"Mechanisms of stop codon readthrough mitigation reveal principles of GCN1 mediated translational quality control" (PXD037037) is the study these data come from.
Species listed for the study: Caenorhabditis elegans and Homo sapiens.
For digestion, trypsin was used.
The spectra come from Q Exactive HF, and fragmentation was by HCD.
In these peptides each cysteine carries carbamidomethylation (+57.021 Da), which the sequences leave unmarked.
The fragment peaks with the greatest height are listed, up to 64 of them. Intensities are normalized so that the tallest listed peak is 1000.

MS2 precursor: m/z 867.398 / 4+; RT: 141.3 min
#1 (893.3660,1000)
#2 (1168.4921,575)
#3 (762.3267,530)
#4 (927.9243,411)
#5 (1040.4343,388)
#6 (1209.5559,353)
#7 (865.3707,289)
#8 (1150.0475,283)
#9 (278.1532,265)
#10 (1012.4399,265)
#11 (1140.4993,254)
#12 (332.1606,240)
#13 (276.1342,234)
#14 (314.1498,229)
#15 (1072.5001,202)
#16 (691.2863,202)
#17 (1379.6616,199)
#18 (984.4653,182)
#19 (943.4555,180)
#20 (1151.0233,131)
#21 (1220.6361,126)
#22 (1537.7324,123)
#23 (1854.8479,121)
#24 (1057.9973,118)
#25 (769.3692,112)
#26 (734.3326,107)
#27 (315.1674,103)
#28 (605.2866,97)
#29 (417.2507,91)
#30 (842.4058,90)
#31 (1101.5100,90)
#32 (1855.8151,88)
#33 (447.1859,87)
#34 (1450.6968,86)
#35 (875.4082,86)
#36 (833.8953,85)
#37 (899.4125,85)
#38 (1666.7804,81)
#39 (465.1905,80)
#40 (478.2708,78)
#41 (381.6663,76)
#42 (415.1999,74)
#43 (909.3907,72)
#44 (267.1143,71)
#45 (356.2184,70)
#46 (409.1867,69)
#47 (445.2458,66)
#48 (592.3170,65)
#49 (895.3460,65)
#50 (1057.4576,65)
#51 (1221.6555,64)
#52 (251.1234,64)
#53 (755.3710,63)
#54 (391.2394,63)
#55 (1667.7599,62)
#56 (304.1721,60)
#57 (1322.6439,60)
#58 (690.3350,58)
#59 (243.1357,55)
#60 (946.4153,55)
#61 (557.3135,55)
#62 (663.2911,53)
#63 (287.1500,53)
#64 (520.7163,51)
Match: FR[+0.9840]CPEAMFQPSFLGMESAGIHETSYNSIMK
Conf.: uncertain, 50%
Other possibilities: something else [uncertain, 50%]
Neutral mass: 3465.563 Da
Peaks accounted for:
276.1342: int(FQ)
278.1532: y2+
287.1500: b2-H2O+
314.1498: int(PSF-H2O)
315.1674: int(NSI)
332.1606: int(PSF)
381.6663: b6++
391.2394: y3+
445.2458: int(PSFL)
447.1859: b7++
465.1905: b3+
478.2708: y4+
520.7163: b8++
592.3170: y5+
605.2866: y10++
663.2911: a5+
690.3350: y12++
691.2863: b5+
734.3326: a6+
755.3710: y6+
762.3267: b6+
769.3692: y14++
833.8953: y15++
842.4058: y7+
865.3707: a7+
893.3660: b7+
899.4125: y16++
927.9243: y17++
943.4555: y8+
984.4653: y18++
1012.4399: a8+
1040.4343: b8+
1057.9973: y19++
1072.5001: y9+
1101.5100: y20++
1140.4993: a9+
1150.0475: y21++
1168.4921: b9+
1209.5559: y10+
1322.6439: y11+
1379.6616: y12+
1450.6968: y13+
1537.7324: y14+
1666.7804: y15+
1854.8479: y17+